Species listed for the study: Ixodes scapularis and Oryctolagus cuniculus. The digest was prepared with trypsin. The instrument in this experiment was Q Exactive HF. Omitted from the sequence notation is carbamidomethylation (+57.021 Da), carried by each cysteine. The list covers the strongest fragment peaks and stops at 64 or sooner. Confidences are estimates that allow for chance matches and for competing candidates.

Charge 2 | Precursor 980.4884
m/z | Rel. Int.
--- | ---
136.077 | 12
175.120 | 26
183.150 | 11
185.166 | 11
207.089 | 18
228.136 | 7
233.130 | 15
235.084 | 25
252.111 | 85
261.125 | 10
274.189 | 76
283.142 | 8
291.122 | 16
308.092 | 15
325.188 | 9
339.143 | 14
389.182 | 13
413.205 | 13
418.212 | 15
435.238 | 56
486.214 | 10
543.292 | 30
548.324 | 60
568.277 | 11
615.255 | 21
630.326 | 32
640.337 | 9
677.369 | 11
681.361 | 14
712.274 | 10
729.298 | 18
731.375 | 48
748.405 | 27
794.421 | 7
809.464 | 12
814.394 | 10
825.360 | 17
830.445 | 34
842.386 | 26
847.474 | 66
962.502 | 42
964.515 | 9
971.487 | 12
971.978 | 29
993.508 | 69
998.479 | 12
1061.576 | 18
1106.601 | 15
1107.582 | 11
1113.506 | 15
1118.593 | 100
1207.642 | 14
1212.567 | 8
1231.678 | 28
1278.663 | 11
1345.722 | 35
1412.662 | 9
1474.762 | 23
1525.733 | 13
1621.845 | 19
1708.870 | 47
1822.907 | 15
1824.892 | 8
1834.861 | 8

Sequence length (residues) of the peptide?
17 amino acid residues.

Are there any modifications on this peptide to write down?
Nope.

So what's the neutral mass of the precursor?
The calculation (m/z − 1.00728) × 2 returns 1958.962 Da.

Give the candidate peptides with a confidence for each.
HNSFENLGVDVAELPYR, 99%

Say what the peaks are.
y10+: 1118.593
b2+: 252.111
y7+: 847.474
y4+: 548.324
y3+: 435.238
y6-NH3+: 731.375
y15+: 1708.870
y8+: 962.502
y12+: 1345.722
y7-NH3+: 830.445
prec-NH3++: 971.978
y11+: 1231.678
y6+: 748.405
b7+: 842.386
y1+: 175.120
b2-NH3+: 235.084
y13+: 1474.762
b5+: 615.255
y14+: 1621.845
y9+: 1061.576
b6+: 729.298
b7-NH3+: 825.360
y3-NH3+: 418.212
int. PY-CO: 233.130
y16+: 1822.907
b10+: 1113.506
b3+: 339.143
b14+: 1525.733
prec-H2O++: 971.487
b9+: 998.479
immonium Y: 136.077
y5+: 677.369
b6-NH3+: 712.274
a7+: 814.394
int. PY: 261.125
b4+: 486.214
b13+: 1412.662
b11+: 1212.567
int. NL: 228.136
Probably mixed in: VLPINNELKPVTDVQATIYVTSPGDVR/3 at m/z 980.21, with y2+ 274.189, y5+ 543.292, y6+ 630.326, y9+ 993.508, y11+ 1207.642